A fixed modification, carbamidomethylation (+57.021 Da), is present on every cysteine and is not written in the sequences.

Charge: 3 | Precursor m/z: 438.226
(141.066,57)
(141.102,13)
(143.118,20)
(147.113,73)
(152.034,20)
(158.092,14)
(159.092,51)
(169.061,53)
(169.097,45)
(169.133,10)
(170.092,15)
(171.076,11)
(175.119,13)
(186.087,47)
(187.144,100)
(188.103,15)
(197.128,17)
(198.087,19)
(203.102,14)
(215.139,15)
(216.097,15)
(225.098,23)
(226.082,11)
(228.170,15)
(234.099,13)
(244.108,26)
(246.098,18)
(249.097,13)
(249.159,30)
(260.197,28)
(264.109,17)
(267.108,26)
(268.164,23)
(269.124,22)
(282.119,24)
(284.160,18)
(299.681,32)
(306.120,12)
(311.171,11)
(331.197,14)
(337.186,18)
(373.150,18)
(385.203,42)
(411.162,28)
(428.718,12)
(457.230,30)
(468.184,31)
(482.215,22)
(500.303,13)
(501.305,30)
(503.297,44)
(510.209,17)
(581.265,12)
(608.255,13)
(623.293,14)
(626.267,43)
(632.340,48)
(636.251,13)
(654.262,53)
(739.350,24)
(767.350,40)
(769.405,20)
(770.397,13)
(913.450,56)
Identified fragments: 147.11 is y1 +K, 260.20 is y2 +I, 503.30 is y4 +GW, 632.34 is y5 +E, 769.41 is y6 +H, 385.20 is y6^2, 428.72 is y7^2 +S, 913.45 is y8 +G, 457.23 is y8^2, 186.09 is b2 +AN, 169.06 is b2-17, 269.12 is b3-18, 158.09 is a2, 264.11 is internal GSH-18, 282.12 is internal GSH, 373.15 is internal EGW, 411.16 is internal GSHE, 510.21 is internal HEGW, 159.09 is immonium W
ID: ANTLGSHEGWIK (confidence 99%)
Modified residues: none
Share of listed intensity explained: 38%
Bonds covered: 8 of 11
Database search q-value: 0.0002
Source protein: Mitochondrial peroxiredoxin PRX1 (MMYC01_202536, A0A175W8P5)
Protein positions: 77-88
Observed mass: 1311.656 Da
Cleavage: one end was not made by the enzyme
Stretches of unproven order: A1-N2, T3-L4, G9-W10

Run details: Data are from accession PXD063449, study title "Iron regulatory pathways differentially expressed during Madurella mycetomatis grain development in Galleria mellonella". Derived from Madurella mycetomatis. The sample: strain: MM55; material: mycelia; treatment: iron limitation; time: 7 days; medium: iron-deplete yeast nitrogen base with glucose and glutamine, pH 6.5; extract: SDS lysate, FASP tryptic digest. The sample was digested using trypsin. Tandem mass spectra were obtained on Q Exactive by means of HCD fragmentation.